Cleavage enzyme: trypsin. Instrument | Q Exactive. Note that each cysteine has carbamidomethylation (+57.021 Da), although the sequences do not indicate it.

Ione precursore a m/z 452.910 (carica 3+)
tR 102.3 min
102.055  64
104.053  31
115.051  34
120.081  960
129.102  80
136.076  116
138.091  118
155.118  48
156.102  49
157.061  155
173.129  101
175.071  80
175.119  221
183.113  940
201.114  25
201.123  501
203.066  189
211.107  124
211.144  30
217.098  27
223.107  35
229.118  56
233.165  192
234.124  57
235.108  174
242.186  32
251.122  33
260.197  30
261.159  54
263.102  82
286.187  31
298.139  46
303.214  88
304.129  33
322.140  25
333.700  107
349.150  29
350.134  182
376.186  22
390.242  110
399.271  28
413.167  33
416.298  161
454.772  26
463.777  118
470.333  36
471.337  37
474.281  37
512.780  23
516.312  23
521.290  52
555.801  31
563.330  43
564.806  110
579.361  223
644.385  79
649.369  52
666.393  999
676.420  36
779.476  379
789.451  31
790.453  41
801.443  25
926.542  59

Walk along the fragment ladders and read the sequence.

The precursor sits at m/z 452.910 with charge 3+, so the neutral mass is 1355.708 Da.

y series from the C-terminal end, starting value H2O + H+ (19.018):
y1 175.119: +156.101 = R
y2 303.214: +128.095 = K
y3 416.298: +113.084 = L/I
y4 579.361: +163.063 = Y
y5 666.393: +87.032 = S
y6 779.476: +113.083 = L/I
y7 926.542: +147.066 = F
Subtract the last y ion from the whole peptide (MH+): 430.17 = a gap of unknown composition

Putting the steps together: [430.17 Da]FLSYLKR. This is not a full sequence. Any L could be I.

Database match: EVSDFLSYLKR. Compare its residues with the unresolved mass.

430.17 = EVSD (calculated 430.170)
Total: 1355.709 Da calculated, 1355.708 Da from the precursor.

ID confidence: almost certain
Peaks accounted for: 175.119: y1, 303.214: y2, 416.298: y3, 579.361: y4, 666.393: y5, 333.700: y5 2+, 779.476: y6, 390.242: y6 2+, 926.542: y7, 463.777: y7 2+, 521.290: y8 2+, 564.806: y9 2+, 229.118: b2, 286.187: y2-NH3, 399.271: y3-NH3, 649.369: y5-NH3, 454.772: y7-H2O 2+, 512.780: y8-NH3 2+, 555.801: y9-H2O 2+, 211.107: b2-H2O, 298.139: b3-H2O, 413.167: b4-H2O, 102.055: a1, 201.123: a2, 175.071: int. SD-CO, 203.066: int. SD, 233.165: int. FL-CO, 235.108: int. DF-CO, 242.186: int. LK, 261.159: int. FL, 263.102: int. DF, 350.134: int. SDF, 376.186: int. DFL, 120.081: immonium F, 136.076: immonium Y